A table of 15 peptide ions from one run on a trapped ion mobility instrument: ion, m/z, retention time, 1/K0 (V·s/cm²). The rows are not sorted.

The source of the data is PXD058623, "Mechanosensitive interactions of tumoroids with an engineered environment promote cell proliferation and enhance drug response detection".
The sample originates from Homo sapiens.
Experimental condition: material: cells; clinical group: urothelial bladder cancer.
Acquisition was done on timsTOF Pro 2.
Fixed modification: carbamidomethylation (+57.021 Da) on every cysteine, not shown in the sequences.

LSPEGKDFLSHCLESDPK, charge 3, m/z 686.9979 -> 1/K0 0.926, RT 20.6 min
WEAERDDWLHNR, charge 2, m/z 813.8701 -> 1/K0 1.007, RT 17.3 min
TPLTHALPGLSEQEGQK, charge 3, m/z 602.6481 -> 1/K0 0.792, RT 20.5 min
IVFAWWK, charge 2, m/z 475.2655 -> 1/K0 0.769, RT 36.8 min
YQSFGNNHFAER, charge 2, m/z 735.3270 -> 1/K0 0.944, RT 10.8 min
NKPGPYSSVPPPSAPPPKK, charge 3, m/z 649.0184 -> 1/K0 0.924, RT 7.6 min
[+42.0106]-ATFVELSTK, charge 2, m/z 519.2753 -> 1/K0 0.827, RT 33.4 min
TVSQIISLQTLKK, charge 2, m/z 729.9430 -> 1/K0 1.022, RT 24.4 min
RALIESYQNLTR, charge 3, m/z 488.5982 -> 1/K0 0.775, RT 19.6 min
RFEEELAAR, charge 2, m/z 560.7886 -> 1/K0 0.863, RT 10.0 min
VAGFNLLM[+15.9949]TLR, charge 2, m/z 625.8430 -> 1/K0 0.904, RT 33.6 min
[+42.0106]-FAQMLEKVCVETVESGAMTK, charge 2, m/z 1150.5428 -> 1/K0 1.222, RT 41.2 min
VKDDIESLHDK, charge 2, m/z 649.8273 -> 1/K0 0.904, RT 6.7 min
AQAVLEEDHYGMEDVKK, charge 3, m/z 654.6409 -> 1/K0 0.840, RT 13.9 min
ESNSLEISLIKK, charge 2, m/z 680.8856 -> 1/K0 0.951, RT 21.9 min